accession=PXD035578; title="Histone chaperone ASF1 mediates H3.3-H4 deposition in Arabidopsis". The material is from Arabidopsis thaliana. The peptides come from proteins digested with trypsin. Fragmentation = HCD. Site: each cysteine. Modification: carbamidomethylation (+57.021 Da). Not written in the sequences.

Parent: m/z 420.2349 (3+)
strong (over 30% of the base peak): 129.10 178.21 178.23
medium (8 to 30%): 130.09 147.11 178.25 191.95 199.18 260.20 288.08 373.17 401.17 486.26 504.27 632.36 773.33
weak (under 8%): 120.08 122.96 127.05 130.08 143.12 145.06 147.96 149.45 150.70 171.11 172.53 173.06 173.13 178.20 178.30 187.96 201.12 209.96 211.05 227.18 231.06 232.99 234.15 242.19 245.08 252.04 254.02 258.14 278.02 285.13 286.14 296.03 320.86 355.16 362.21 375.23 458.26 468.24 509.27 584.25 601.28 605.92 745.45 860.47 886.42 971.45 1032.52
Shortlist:
1. LLGDDIKEDLK (confidence 99%)
Mass error: +1.0 ppm; Matched intensity: 42%; Backbone bonds with an ion: 8 of 10; Order taken from the database: G3-D4
Marked peaks: {"129.10": "y1-H2O+", "130.09": "y1-NH3+", "147.11": "y1+", "199.18": "a2+", "227.18": "b2+", "242.19": "y2-H2O+", "260.20": "y2+", "286.14": "int(LGD)", "288.08": "int(GDD)", "355.16": "int(KED-H2O)", "373.17": "int(KED)", "375.23": "y3+", "401.17": "int(LGDD)", "486.26": "y4-H2O+", "504.27": "y4+", "632.36": "y5+", "745.45": "y6+", "860.47": "y7+", "1032.52": "y9+"}